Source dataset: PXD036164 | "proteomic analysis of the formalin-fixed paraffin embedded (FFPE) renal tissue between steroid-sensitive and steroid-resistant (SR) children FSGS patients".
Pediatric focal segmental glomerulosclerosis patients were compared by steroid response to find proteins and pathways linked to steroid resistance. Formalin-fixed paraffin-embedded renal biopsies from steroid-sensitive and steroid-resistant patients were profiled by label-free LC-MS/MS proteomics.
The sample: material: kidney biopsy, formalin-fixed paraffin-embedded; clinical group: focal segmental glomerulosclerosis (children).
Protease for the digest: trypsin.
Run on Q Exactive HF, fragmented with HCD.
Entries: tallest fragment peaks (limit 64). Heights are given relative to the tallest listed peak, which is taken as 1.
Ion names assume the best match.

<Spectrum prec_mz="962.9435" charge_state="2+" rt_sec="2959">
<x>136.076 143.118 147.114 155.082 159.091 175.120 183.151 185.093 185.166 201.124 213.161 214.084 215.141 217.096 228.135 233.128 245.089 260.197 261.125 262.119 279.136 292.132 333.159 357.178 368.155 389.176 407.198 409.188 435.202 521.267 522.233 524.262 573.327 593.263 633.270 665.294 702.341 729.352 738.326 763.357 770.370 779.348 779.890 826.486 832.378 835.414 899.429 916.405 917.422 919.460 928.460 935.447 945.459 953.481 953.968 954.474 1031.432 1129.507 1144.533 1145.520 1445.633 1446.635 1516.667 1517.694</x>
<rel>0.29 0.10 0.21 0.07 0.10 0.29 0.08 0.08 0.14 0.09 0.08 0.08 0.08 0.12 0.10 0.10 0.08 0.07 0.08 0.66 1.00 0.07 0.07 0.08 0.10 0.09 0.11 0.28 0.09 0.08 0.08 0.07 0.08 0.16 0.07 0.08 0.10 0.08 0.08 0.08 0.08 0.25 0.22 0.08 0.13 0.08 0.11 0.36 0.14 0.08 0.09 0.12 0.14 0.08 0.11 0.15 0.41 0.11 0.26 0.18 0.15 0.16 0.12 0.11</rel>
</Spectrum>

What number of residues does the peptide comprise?
The peptide is 16 residues long.

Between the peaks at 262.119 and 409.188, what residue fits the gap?
The spacing of 147.069 matches phenylalanine (F), whose residue mass is 147.068.

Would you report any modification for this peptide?
Modifications to report: none.

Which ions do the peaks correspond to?
147.114 (y1 +K); 407.198 (y3 +ME); 522.233 (y4 +D); 593.263 (y5 +A); 779.348 (y6 +W); 916.405 (y7 +H); 1031.432 (y8 +D); 1144.533 (y9 +L); 1445.633 (y12 +SDV); 1516.667 (y13 +A); 832.378 (y14²⁺ +F); 262.119 (b2 +FN); 409.188 (b3 +F); 245.089 (b2-NH3); 763.357 (b7-H2O); 1129.507 (b10-NH3); 333.159 (int NFA); 159.091 (imm W); 1446.635 (y12 M+1)

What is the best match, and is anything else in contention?
FNFASDVLDHWADMEK (near certain)

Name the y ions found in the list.
y1, y3, y4, y5, y6, y7, y8, y9, y12, y13 and y14.

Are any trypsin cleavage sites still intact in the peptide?
Zero.

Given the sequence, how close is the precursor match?
From the calculated m/z, 962.9304, an error of +13.7 ppm follows.

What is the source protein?
Acyl-coenzyme A synthetase ACSM2A, mitochondrial (ACSM2A, Q08AH3), residues 44 to 59 (shared; other genes: 1).